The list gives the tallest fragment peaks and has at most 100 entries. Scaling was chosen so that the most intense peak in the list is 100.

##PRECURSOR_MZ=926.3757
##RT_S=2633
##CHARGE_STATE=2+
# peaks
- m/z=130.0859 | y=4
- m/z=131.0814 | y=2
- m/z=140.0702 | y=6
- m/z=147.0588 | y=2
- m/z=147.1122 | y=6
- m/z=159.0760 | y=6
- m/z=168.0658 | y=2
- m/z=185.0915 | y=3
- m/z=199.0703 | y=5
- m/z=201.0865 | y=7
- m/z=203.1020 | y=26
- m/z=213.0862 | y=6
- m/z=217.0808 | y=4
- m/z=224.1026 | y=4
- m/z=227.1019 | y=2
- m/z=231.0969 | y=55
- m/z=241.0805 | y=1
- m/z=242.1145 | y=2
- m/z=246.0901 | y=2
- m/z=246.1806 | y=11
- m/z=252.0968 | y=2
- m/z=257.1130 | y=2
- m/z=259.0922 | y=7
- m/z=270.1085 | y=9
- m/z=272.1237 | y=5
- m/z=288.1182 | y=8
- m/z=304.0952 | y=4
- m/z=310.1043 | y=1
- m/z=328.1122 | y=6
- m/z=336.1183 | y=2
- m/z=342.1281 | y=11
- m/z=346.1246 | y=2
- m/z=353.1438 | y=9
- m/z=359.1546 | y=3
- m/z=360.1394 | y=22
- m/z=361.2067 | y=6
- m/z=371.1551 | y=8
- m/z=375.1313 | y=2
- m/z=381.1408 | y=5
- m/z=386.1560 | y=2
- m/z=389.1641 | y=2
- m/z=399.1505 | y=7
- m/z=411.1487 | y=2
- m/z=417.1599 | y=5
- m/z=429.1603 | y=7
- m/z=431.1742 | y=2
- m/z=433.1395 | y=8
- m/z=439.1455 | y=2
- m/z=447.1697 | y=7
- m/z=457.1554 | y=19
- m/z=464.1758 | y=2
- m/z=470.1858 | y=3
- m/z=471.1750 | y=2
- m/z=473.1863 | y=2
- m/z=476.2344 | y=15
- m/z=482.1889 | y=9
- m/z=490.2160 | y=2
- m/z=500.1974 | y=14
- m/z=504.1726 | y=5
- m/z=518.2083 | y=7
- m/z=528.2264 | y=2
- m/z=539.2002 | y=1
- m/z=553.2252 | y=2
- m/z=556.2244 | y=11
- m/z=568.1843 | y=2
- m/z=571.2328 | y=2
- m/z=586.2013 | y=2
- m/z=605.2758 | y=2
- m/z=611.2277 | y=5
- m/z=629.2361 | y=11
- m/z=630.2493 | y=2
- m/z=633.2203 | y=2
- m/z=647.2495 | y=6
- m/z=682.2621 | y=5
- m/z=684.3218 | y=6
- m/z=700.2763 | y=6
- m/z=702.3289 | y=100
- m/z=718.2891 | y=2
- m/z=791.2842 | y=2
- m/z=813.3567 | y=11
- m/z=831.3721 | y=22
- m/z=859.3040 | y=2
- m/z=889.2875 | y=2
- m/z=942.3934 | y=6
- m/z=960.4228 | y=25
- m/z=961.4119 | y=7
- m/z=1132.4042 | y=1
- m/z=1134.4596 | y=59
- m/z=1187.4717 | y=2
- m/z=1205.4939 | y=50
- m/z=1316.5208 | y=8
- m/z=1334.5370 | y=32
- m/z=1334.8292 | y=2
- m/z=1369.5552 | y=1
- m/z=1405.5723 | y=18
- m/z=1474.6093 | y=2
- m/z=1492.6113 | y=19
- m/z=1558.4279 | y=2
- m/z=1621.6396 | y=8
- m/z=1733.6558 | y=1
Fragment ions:
  147.11 y(1) +K
  246.18 y(2) +V
  361.21 y(3) +D
  476.23 y(4) +D
  605.28 y(5) +E
  702.33 y(6) +P
  831.37 y(7) +E
  1134.46 y(9) +C(+71.04)E
  1205.49 y(10) +A
  1334.54 y(11) +E
  1405.57 y(12) +A
  1492.61 y(13) +S
  1621.64 y(14) +E
  231.10 b(2) +TE
  360.14 b(3) +E
  447.17 b(4) +S
  518.21 b(5) +A
  647.25 b(6) +E
  718.29 b(7) +A
  130.09 y(1)-NH3
  684.32 y(6)-H2O
  813.36 y(7)-H2O
  1316.52 y(11)-H2O
  1474.61 y(13)-H2O
  1733.66 y(15)-NH3
  213.09 b(2)-H2O
  342.13 b(3)-H2O
  429.16 b(4)-H2O
  500.20 b(5)-H2O
  629.24 b(6)-H2O
  700.28 b(7)-H2O
  1132.40 b(10)-H2O
  203.10 a(2)
  490.22 a(5)
  131.08 internal SA-CO
  159.08 internal SA
  199.07 internal ES-H2O
  201.09 internal AE
  217.08 internal ES
  227.10 internal EP
  241.08 internal EE-H2O
  246.09 internal AC(+71.04)
  259.09 internal EE
  270.11 internal ESA-H2O
  272.12 internal AEA
  288.12 internal ESA
  304.10 internal C(+71.04)E
  328.11 internal EES-H2O
  346.12 internal EES
  359.15 internal SAEA
  375.13 internal EAC(+71.04)
  417.16 internal EESA
  433.14 internal C(+71.04)EE
  457.16 internal PEDD
  504.17 internal EAC(+71.04)E
  556.22 internal PEDDV
Suggested sequence: TEESAEAC(+71.04)EEPEDDVK (prob. 75%)
Observed mass: 1850.737 Da

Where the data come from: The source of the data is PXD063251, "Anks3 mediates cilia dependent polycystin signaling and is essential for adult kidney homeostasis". Biological source: Mus musculus. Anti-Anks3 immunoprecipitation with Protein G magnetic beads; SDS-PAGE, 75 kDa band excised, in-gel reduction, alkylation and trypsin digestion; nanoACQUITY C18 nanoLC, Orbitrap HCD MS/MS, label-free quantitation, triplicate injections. The sample: strain: Pkd1 flox/flox; Pax8rtTA; TetOCre; material: primary kidney cell culture; extract: anti-Anks3 immunoprecipitate, 75 kDa gel band. The proteins underwent trypsin digestion. The mass spectrometer was Q Exactive Plus.